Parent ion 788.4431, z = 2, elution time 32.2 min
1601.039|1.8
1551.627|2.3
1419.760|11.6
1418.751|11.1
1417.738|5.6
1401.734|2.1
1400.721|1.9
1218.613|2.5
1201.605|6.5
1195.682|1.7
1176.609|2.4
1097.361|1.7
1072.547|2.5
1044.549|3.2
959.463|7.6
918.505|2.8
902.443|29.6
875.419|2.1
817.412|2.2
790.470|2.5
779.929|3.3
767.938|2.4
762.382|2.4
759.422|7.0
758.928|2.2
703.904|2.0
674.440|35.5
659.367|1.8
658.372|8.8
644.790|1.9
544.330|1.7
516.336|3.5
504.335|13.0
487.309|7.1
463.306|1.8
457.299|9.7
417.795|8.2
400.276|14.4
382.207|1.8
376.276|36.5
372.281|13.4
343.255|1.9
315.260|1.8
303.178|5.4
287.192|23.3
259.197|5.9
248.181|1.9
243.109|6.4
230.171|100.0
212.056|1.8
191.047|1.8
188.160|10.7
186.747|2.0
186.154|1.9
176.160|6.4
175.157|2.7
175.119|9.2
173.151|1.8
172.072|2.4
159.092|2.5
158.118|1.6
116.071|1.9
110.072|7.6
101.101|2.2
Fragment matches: 230.171: tag ion, 259.197: a1+, 287.192: b1+, 372.281: a2+, 376.276: y1+, 400.276: b2+, 457.299: b3+, 487.309: y2-NH3+, 504.335: y2+, 516.336: a4+, 544.330: b4+, 658.372: b5+, 674.440: y4+, 779.929: parent-NH3++, 902.443: b7+, 918.505: y6+, 959.463: b8+, 1044.549: a9+, 1072.547: b9+, 1176.609: y9+
Assignment: (+229.16)-GLGSNEDGLQK(+229.16) (prob. 0.99)
Modifications: a TMT 6/10/11-plex tag on the N-terminus and a TMT 6/10/11-plex tag on K11
Molecular formula: C61[13C]8H116N16[15N]2O23
Calculated monoisotopic mass: 1574.8670 Da
Backbone bonds with an ion: 9 of 10
Protein's organism: Mus musculus
Neutral mass: 1574.872 Da
Residues the ladder does not order: E6-D7

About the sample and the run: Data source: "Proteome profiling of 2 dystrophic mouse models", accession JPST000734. The biological source of the sample is Mus musculus. The sample: strain: C57BL/6 background; material: tibialis anterior muscle; health: mixed: healthy and Duchenne muscular dystrophy models; time: 80 weeks of age; multiplexed genotypes: wild type, mdx, mdx52 (3 mice each); fraction: IEF fraction 40. Digestion was done with trypsin. Setup: Q Exactive, HCD.